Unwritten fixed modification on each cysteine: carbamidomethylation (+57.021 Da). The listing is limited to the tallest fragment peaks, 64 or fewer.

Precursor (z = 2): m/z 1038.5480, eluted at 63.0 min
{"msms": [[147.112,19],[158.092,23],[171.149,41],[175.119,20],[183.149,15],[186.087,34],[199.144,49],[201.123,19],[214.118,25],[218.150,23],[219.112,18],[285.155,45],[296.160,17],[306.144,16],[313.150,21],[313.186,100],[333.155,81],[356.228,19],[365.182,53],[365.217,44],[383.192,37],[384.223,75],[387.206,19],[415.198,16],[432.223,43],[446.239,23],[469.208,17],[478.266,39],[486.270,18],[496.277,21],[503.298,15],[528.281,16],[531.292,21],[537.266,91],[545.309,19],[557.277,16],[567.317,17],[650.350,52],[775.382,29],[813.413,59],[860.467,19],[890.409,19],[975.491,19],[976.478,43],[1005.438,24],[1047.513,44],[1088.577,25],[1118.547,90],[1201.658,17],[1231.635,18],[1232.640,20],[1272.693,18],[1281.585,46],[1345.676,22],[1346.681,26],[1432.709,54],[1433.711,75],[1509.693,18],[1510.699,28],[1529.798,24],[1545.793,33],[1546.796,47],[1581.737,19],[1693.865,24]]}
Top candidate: VVNAFLSNIAAYYIGDFAK [99%]
Mods: none | Calculated monoisotopic mass: 2075.0728 Da | Mass error: +4.2 ppm | Share of listed intensity explained: 70% | Observed mass: 2075.081 Da
Assigned peaks: 147.112 -> y1 | 158.092 -> NA-CO internal | 171.149 -> a2 | 186.087 -> NA internal | 199.144 -> b2 | 201.123 -> y2-NH3 | 214.118 -> VN internal | 218.150 -> y2 | 219.112 -> AF internal | 285.155 -> VNA internal | 296.160 -> b3-NH3 | 306.144 -> AAY internal | 313.186 -> b3 | 333.155 -> NAF internal | 356.228 -> a4 | 365.217 -> y3 | 384.223 -> b4 | 432.223 -> VNAF internal | 446.239 -> NAFL internal | 469.208 -> AAYY internal | 503.298 -> a5 | 531.292 -> b5 | 537.266 -> y5 | 650.350 -> y6 | 813.413 -> y7 | 976.478 -> y8 | 1047.513 -> y9 | 1118.547 -> y10 | 1231.635 -> y11 | 1232.640 -> y11 isotope | 1345.676 -> y12 | 1346.681 -> y12 isotope | 1432.709 -> y13 | 1433.711 -> y13 isotope | 1545.793 -> y14 | 1546.796 -> y14 isotope | 1693.865 -> b16-H2O

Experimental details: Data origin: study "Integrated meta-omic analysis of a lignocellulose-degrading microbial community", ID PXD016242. Sample conditions: organism: SEM1b microbial consortium (Ruminiclostridium thermocellum, Coprothermobacter proteolyticus, Methanothermobacter thermautotrophicus and others); material: cells from culture; medium: spruce cellulose medium; time: 13 h. Peptides were generated by digestion with trypsin. Which instrument and fragmentation? Q Exactive and HCD.